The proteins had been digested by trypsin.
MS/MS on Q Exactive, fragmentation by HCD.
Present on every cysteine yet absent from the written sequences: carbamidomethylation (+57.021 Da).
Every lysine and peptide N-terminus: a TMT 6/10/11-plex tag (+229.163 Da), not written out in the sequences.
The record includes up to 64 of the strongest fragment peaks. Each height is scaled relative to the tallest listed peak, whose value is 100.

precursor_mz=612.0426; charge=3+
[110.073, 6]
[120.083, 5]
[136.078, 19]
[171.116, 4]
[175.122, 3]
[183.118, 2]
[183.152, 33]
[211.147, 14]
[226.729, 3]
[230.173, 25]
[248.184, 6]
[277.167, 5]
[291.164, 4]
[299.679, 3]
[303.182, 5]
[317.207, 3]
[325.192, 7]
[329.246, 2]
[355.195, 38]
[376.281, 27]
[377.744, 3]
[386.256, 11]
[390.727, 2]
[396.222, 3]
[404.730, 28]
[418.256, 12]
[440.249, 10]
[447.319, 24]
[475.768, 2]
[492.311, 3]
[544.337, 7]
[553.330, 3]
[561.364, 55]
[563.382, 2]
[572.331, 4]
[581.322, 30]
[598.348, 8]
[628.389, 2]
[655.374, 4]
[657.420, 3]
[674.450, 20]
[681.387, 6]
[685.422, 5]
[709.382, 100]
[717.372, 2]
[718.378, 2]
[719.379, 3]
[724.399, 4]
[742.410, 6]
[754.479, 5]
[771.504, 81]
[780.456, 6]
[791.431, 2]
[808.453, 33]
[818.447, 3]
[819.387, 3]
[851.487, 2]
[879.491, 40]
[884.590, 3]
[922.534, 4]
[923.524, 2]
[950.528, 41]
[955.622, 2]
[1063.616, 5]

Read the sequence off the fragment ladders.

The precursor sits at m/z 612.0426 with charge 3+, so the neutral mass is 1833.106 Da.

y series, read from the C-terminus, beginning at water plus a proton (19.018):
y1 376.281: +357.263 = K(+229.16)
y2 447.319: +71.038 = A
y3 561.364: +114.045 = N
y4 674.450: +113.086 = L/I
y5 771.504: +97.054 = P
y6 884.590: +113.086 = L/I
y7 955.622: +71.032 = A
From the last y ion up to MH+: 878.49 = an unread stretch

b ladder, starting at 1.007 for a proton, read from the N-terminus:
b1 317.207: +316.200 = S with the terminal +229.16
b2 418.256: +101.049 = T
b3 581.322: +163.066 = Y
b4 709.382: +128.060 = Q
b5 808.453: +99.071 = V
b6 879.491: +71.038 = A
b7 950.528: +71.037 = A
b8 1063.616: +113.088 = L/I

The matched sequence, STYQVAALPLNAK, has a theoretical mass of 1833.077 Da. The steps do not tell L from I, so the letters chosen there are not shown by the ladders.

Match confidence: 99%
Annotation:
y1	376.281
y2	447.319
y3	561.364
y4	674.450
y5	771.504
y5++	386.256
y6	884.590
y7	955.622
b1	317.207
b2	418.256
b3	581.322
b4	709.382
b5	808.453
b6	879.491
b7	950.528
b8	1063.616
y3-NH3	544.337
y4-NH3	657.420
y5-NH3	754.479
y5-NH3++	377.744
b5-NH3	791.431
a3	553.330
a4	681.387
a5	780.456
a6	851.487
a7	922.534
int. VA	171.116
int. LP-CO	183.152
int. LP	211.147
int. PLN	325.192
Y immonium	136.078
cleaved tag	230.173
a7 isotope	923.524